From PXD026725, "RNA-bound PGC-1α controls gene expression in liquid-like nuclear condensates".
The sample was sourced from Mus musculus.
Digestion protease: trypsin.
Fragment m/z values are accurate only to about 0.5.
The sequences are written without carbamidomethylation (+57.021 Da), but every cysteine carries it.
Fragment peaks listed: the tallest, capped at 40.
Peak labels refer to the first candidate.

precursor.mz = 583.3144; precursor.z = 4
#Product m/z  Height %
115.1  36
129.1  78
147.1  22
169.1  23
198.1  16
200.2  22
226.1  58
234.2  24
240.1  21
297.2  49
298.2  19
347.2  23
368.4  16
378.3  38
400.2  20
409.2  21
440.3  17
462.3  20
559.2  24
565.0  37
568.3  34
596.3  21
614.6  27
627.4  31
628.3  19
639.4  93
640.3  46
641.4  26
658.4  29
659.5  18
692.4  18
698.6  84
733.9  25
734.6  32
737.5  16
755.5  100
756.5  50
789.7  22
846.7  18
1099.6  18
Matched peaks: 147.1: y1 +K | 234.2: y2 +S | 347.2: y3 +L | 462.3: y4 +D | 658.4: y6 +PV | 755.5: y7 +P | 378.3: y7^2 | 1099.6: y10 +SQE | 614.6: y11^2 +K | 698.6: y13^2 +PA | 733.9: y14^2 +A | 846.7: y16^2 +PQ | 565.0: y16^3 | 200.2: b2 +AK | 400.2: b4 +AE | 568.3: b6 +PA | 639.4: b7 +A | 440.3: b14^3 | 129.1: y1-18 | 737.5: y7-18 | 640.3: b7 M+1 | 756.5: y7 M+1
Sequence: AKAEPAAPQAPAKSQEPPVDLSK
Est. probability: 0.99
PTMs: none | Precursor mass error: +0.3 ppm | Matched intensity: 64% | Bond coverage: 15 of 22 | Measured neutral mass: 2329.228 Da